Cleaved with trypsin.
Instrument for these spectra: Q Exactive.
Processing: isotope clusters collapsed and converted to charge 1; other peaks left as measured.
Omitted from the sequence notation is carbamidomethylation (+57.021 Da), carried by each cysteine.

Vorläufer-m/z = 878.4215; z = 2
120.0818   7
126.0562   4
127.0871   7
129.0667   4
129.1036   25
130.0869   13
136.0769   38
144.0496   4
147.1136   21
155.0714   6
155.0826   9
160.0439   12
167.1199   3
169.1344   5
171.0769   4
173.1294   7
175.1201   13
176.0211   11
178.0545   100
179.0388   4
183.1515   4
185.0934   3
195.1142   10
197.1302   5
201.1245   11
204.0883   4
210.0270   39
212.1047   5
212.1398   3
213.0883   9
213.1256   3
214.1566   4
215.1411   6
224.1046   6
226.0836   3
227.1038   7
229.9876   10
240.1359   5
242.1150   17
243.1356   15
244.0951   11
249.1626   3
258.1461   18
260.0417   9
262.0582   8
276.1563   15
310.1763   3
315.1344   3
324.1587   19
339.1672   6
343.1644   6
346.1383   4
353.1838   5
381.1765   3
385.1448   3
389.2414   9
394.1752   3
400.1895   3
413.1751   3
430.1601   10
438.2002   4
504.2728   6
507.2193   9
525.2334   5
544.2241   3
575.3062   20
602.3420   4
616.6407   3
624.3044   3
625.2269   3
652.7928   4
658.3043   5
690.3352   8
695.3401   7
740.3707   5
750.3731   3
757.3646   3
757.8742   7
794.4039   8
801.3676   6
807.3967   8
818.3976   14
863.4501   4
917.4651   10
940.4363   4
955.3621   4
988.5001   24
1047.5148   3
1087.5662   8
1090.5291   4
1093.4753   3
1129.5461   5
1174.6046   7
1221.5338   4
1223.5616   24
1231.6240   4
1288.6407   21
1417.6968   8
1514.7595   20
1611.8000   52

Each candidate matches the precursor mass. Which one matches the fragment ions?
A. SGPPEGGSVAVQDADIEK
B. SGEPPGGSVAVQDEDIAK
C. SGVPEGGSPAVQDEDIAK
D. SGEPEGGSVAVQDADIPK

Option A. Matching the b and y ions to the spectrum gives 20 for A, 12 for B, 7 for C and 2 for D.

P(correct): 99%
Fragment matches:
147.11  y1
276.16  y2
389.24  y3
504.27  y4
575.31  y5
690.34  y6
818.40  y7
917.47  y8
988.50  y9
1087.57  y10
1174.60  y11
1231.62  y12
1288.64  y13
1417.70  y14
1514.76  y15
757.87  y15^2+
1611.80  y16
242.12  b3
339.17  b4
525.23  b6
129.10  y1-H2O
130.09  y1-NH3
258.15  y2-H2O
801.37  y7-NH3
224.10  b3-H2O
507.22  b6-H2O
226.08  internal EGG-H2O
244.10  internal EGG
315.13  internal QDA
324.16  internal PPE
343.16  internal VQD
381.18  internal GPPE
430.16  internal QDAD
438.20  internal PPEGG